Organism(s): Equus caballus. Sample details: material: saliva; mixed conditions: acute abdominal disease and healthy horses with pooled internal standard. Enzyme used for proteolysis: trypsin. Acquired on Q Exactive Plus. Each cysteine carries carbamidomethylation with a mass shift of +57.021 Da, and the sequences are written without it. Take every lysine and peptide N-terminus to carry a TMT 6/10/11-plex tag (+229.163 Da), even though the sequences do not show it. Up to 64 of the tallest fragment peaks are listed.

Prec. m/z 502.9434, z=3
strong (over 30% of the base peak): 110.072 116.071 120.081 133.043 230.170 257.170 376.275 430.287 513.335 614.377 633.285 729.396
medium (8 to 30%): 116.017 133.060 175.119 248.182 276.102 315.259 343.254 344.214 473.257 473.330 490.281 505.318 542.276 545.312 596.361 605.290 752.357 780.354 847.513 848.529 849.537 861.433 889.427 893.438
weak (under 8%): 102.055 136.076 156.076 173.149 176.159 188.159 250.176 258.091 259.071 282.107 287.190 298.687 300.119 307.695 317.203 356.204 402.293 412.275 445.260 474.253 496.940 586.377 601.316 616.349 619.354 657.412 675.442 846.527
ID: NECFLTHK, probability 99%
Mods: only the fixed ones | Calculated monoisotopic mass: 1505.8066 Da | Cleavages seen: 7 of 7
Fragment matches: tag ion = 230.170 | Imm-F = 120.081 | y_1 = 376.275 | Imm-H = 110.072 | Imm-C(cam) = 133.043 | b_3 = 633.285 | y_3 = 614.377 | y_2^2 = 257.170 | y_2 = 513.335 | b_4 = 780.354 | b_2 = 473.257 | a_4 = 752.357 | b_1 = 344.214 | a_3 = 605.290 | b_5 = 893.438 | Imm-E = 102.055 | y_3^2 = 307.695 | a_2 = 445.260 | p-H2O^3 = 496.940 | y_3-H2O^2 = 298.687